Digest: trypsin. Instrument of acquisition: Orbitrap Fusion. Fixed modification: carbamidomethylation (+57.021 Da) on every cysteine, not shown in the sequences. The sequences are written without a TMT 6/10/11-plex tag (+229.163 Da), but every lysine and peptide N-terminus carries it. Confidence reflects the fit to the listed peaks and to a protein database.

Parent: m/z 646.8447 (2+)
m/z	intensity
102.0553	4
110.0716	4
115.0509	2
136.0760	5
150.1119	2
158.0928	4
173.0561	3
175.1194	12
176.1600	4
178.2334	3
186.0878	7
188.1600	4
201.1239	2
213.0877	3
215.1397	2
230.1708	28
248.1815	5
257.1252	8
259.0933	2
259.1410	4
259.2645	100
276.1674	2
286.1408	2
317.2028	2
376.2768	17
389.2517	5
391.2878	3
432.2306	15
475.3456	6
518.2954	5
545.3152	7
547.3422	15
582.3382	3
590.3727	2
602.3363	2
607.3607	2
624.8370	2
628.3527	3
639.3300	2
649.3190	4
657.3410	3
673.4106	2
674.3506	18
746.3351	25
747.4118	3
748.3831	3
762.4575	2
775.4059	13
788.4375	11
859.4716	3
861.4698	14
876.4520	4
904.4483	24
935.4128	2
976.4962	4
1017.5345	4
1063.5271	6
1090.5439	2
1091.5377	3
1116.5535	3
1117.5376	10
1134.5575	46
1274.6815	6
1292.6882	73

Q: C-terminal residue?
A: Arginine (R)

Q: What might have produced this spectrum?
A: SDITEEITR (confidence 0.99)

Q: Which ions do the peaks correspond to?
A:
* 1292.6882 = prec
* 230.1708 = whole tag
* 904.4483 = b6
* 432.2306 = b2
* 861.4698 = y7
* 775.4059 = b5
* 175.1194 = y1
* 545.3152 = b3
* 518.2954 = y4
* 389.2517 = y3
* 876.4520 = a6
* 259.1410 = y2-NH3
* 102.0553 = immonium E
* 1017.5345 = b7
* 976.4962 = y8
* 158.0928 = y1-NH3
* 628.3527 = b4-H2O
* 747.4118 = a5
* 748.3831 = y6
* 317.2028 = b1
* 276.1674 = y2

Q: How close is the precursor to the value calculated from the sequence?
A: Expected m/z 646.8484; deviation -5.7 ppm.

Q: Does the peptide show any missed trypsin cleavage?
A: No, none.